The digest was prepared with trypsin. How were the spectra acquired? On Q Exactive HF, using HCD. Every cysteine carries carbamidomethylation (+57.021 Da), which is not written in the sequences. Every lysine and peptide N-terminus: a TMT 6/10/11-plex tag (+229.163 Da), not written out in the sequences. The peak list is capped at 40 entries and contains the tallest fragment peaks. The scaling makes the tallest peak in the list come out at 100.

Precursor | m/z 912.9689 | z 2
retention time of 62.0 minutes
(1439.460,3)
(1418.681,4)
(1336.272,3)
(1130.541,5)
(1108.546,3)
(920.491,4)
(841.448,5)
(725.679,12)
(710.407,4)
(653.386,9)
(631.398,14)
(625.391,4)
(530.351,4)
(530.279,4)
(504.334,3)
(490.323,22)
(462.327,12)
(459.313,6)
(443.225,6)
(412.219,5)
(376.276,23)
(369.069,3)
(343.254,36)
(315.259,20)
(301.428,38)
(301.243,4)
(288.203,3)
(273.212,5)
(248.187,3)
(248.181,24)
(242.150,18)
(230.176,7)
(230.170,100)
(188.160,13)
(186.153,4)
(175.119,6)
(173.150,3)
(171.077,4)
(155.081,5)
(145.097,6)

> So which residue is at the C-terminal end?
K (lysine).

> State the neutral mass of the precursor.
In daltons, 1823.923, from (m/z − 1.00728) × 2.

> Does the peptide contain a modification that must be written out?
Yes, the following: oxidation on M11.

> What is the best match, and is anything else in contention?
LFYGMSSDTAM(ox)K
ID confidence: confident

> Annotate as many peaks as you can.
  230.170 whole tag
  315.259 a1
  343.254 b1
  376.276 y1
  459.313 y2-CH4SO
  462.327 a2
  490.323 b2
  530.351 y3-CH4SO
  625.391 a3
  631.398 y4-CH4SO
  653.386 b3
  710.407 b4
  841.448 b5
  920.491 y7-CH4SO
  1108.546 y9-CH4SO
  1130.541 b8
  1418.681 y11-CH4SO